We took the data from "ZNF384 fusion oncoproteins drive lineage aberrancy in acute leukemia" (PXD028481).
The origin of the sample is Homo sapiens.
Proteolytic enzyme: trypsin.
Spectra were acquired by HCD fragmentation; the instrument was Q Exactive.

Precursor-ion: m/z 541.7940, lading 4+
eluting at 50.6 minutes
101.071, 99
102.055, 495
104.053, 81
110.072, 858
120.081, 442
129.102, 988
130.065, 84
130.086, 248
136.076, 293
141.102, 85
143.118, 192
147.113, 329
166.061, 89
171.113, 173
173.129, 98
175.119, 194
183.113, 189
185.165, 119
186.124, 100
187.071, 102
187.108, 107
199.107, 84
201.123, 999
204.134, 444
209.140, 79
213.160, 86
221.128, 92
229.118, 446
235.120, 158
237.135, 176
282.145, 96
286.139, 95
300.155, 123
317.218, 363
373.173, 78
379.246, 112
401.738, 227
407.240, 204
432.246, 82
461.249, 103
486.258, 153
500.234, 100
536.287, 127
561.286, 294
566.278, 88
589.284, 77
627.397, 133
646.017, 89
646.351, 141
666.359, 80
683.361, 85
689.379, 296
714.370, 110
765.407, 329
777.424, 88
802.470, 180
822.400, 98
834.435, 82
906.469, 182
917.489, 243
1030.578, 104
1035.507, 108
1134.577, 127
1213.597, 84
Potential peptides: {"VEGIVHPTTAEIDLKEDIGK": 0.99}
Mods: none | Error: +2.1 ppm | Bonds covered: 13 of 19 | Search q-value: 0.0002 | From protein: Core histone macro-H2A.2 (MACROH2A2, Q9P0M6) | Protein positions: 212-231 | Protein's organism: Homo sapiens | Measured neutral mass: 2163.147 Da
Peaks accounted for: a2+ at 201.12, y1-H2O+ at 129.10, immonium H at 110.07, immonium E at 102.06, b2+ at 229.12, y2+ at 204.13, y3+ at 317.22, y14++ at 765.41, y1+ at 147.11, y6+ at 689.38, y5+ at 561.29, y1-NH3+ at 130.09, y8+ at 917.49, y7++ at 401.74, int(GIVH) at 407.24, int(GI-CO) at 143.12, y7+ at 802.47, int(VH) at 237.14, int(GI) at 171.11, int(HP) at 235.12, int(DLKE) at 486.26, y18+++ M+1 at 646.35, b11+ at 1134.58, int(EGI) at 300.16, int(IV-CO) at 185.17, y2-NH3+ at 187.11, y9+ at 1030.58, int(EG) at 187.07, y2-H2O+ at 186.12, int(PTTAE) at 500.23, int(EGI-H2O) at 282.15, b3+ at 286.14, y18+++ at 646.02, int(IV) at 213.16, int(PT) at 199.11, y4+ at 432.25, y12++ at 666.36, int(VH-CO) at 209.14, int(KED) at 373.17